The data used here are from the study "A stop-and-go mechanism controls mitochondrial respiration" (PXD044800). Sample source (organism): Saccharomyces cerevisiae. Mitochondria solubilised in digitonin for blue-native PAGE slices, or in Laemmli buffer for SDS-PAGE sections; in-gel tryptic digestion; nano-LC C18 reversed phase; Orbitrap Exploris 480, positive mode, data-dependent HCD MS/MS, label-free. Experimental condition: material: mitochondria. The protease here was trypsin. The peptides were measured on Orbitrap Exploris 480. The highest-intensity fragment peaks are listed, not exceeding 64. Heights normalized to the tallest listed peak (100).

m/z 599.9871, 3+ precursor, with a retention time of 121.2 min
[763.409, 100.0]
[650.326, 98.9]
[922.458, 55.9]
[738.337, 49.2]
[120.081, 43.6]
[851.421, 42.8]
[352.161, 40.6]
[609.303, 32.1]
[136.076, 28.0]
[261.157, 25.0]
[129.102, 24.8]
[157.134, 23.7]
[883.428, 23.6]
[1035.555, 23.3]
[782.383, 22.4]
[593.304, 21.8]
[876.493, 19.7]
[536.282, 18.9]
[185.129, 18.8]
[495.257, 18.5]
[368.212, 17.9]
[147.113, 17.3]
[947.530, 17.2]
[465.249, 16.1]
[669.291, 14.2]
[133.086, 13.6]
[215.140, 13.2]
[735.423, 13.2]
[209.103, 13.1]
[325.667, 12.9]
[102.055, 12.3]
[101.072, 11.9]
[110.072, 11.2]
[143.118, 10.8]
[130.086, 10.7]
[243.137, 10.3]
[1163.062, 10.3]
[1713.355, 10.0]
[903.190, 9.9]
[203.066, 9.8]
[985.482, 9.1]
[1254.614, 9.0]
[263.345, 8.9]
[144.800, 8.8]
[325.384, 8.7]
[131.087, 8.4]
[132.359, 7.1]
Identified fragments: 147.113: y1 | 261.157: y2 | 495.257: y4 | 609.303: y5 | 738.337: y6 | 851.421: y7 | 922.458: y8 | 1035.555: y9 | 209.103: b2 | 352.161: b3 | 465.249: b4 | 593.304: b5 | 650.326: b6 | 325.667: b6²⁺ | 763.409: b7 | 876.493: b8 | 947.530: b9 | 129.102: y1-H2O | 130.086: y1-NH3 | 157.134: int(IA-CO) | 185.129: int(IA) | 101.072: imm Q | 102.055: imm E | 110.072: imm H | 120.081: imm F
Best hit: AHE[Methyl]IQGIIALENSFNK (confidence 90%)
PTMs: methylation on E3
Molecular formula: C80H128N22O25
Mass error: -1.5 ppm
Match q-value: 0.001
Precursor neutral mass: 1796.939 Da